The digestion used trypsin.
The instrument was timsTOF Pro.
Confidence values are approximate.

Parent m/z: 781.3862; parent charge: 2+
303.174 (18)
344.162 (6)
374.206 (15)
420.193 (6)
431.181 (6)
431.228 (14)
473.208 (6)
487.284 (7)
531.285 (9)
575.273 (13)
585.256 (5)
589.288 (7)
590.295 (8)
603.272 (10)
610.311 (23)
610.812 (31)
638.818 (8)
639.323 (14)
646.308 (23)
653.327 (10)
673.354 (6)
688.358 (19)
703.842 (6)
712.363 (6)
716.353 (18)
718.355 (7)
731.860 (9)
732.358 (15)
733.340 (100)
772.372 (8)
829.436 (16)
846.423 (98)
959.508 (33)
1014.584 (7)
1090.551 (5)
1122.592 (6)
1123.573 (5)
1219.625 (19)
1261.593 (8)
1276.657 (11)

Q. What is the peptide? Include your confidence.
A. VGEGPYLISDLDQR [99%]

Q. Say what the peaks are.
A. 303.174 (y2), 374.206 (int PYL), 487.284 (int PYLI), 531.285 (y4), 575.273 (a6), 585.256 (b6-H2O), 603.272 (b6), 610.311 (y10^2), 610.812 (y10^2 M+1), 638.818 (y11^2), 646.308 (y5), 688.358 (a7), 716.353 (b7), 731.860 (y13^2), 732.358 (y13^2 M+1), 733.340 (y6), 772.372 (parent-H2O^2), 829.436 (b8), 846.423 (y7), 959.508 (y8), 1219.625 (y10), 1276.657 (y11)

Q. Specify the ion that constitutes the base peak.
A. Ion y6 is the peak at m/z 733.340: the last 6 residues (SDLDQR), charge 1+.

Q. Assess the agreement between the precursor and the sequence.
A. The error is -13.1 ppm, given a calculated m/z of 781.3965.

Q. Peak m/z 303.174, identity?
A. That peak, m/z 303.174, is y2: the last 2 residues (QR), charge 1+.